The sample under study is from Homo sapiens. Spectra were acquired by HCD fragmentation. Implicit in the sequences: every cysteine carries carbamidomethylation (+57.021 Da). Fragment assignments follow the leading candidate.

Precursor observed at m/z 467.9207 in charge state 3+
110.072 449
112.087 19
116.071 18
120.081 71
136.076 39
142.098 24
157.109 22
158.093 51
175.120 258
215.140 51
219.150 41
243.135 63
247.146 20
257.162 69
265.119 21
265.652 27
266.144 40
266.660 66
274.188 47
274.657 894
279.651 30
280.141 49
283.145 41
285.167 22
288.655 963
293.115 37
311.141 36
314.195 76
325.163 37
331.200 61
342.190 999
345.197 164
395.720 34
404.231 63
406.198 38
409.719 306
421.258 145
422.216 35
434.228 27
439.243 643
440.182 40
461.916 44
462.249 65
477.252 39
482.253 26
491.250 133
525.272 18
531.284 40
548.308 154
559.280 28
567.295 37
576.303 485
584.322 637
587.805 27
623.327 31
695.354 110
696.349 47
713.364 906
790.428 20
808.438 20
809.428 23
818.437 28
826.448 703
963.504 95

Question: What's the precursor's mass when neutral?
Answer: 1400.740 Da = 3 × (m/z − 1.00728).

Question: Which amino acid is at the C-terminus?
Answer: Arginine, written R.

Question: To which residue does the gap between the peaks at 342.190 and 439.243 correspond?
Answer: The spacing comes out at 97.053. That corresponds to proline (P), residue mass 97.053.

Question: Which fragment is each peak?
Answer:
- b4, 342.190
- b6 2+, 288.655
- y5, 713.364
- y6, 826.448
- b5, 439.243
- y4, 584.322
- b6, 576.303
- imm. H, 110.072
- b8 2+, 409.719
- y1, 175.120
- b7 2+, 345.197
- a6, 548.308
- y3, 421.258
- b9 2+, 491.250
- y5-H2O, 695.354
- y7, 963.504
- a4, 314.195
- imm. F, 120.081
- y2-NH3, 257.162
- p-H2O 3+ M+1, 462.249
- y3-NH3, 404.231
- int LE, 243.135
- y1-NH3, 158.093
- int LE-CO, 215.140
- b6-NH3 2+, 280.141
- y2, 274.188
- p-H2O 3+, 461.916
- int YF-CO, 283.145
- int FV-CO, 219.150
- int EYF, 440.182
- imm. Y, 136.076
- int LEY, 406.198
- y4-NH3, 567.295
- int EY, 293.115
- b4-NH3, 325.163
- int YF, 311.141
- b5-NH3, 422.216
- y11 2+, 623.327
- b6-H2O 2+, 279.651
- b6-NH3, 559.280
- b8, 818.437
- y10 2+, 587.805
- y7 2+, 482.253
- y6-NH3, 809.428
- y1-H2O, 157.109
- b3, 285.167
- int EY-CO, 265.119
- int FV, 247.146
- y6-H2O, 808.438
- imm. R-NH3, 112.087

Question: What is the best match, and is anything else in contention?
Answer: RAGGPHLEYFVR (almost certain)

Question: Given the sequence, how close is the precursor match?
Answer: The calculated value is m/z 467.9177, and the resulting error is +6.4 ppm.

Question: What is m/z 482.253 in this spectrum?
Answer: m/z 482.253 is identified as y7 2+, representing the last 7 residues (HLEYFVR), charge 2+.

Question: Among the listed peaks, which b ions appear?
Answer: b3, b4, b5, b6, b7, b8 and b9.